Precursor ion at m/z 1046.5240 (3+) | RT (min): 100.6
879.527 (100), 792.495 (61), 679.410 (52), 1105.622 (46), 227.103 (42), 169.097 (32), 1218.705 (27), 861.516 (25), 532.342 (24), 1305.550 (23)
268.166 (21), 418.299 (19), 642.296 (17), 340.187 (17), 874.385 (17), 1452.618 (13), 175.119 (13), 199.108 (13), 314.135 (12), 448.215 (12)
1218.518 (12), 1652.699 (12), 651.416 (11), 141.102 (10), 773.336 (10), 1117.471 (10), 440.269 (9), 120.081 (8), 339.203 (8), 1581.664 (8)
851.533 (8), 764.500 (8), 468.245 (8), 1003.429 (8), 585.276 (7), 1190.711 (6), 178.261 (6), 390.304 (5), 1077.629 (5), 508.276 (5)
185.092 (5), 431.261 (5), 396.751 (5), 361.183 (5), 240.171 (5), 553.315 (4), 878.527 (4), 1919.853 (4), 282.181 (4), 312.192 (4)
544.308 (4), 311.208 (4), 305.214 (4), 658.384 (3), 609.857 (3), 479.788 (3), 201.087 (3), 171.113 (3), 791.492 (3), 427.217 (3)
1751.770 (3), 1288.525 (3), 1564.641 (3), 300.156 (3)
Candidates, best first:
- [+304.2071]-LNFLSPELPAVAEFSTNETMGHSADR (0.99)
Chemical formula: C131[13C]7H214N34[15N]2O45S
Calculated monoisotopic mass: 3136.5460 Da
Precursor mass error: +1.3 ppm
Explained intensity: 93%
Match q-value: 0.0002
Protein: Trifunctional enzyme subunit beta, mitochondrial (Hadhb, Q99JY0)
Neutral mass: 3136.550 Da
Annotation: imm(F) (120.081), int(PA-28) (141.102), int(PA) (169.097), int(AV) (171.113), y1 (175.119), int(SP) (185.092), int(PE-28) (199.108), int(AE) (201.087), int(PE) (227.103), int(PAV) (268.166), int(LPA) (282.181), int(VAE) (300.156), intact tag (305.214), int(SPE) (314.135), int(PAVA) (339.203), int(PEL) (340.187), y3 (361.183), a1 (390.304), b1 (418.299), int(LSPE) (427.217), y4 (448.215), int(PAVAE) (468.245), int(PELPA) (508.276), b2 (532.342), y5 (585.276), y6 (642.296), a3 (651.416), b3 (679.410), a4 (764.500), y7 (773.336), b4 (792.495), a5 (851.533), b5-18 (861.516), y8 (874.385), b5 (879.527), y9 (1003.429), a7 (1077.629), b7 (1105.622), y10 (1117.471), a8 (1190.711), y11 (1218.518), b8 (1218.705), y12-17 (1288.525), y12 (1305.550), y13 (1452.618), y14-17 (1564.641), y14 (1581.664), y15 (1652.699), y16 (1751.770), y18 (1919.853)

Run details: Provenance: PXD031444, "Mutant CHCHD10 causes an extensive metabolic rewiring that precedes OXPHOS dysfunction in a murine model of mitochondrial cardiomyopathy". The sample under study is from Mus musculus. Sample details: material: heart. Digestion of the proteins employed trypsin. These are HCD spectra acquired on Orbitrap Fusion Lumos.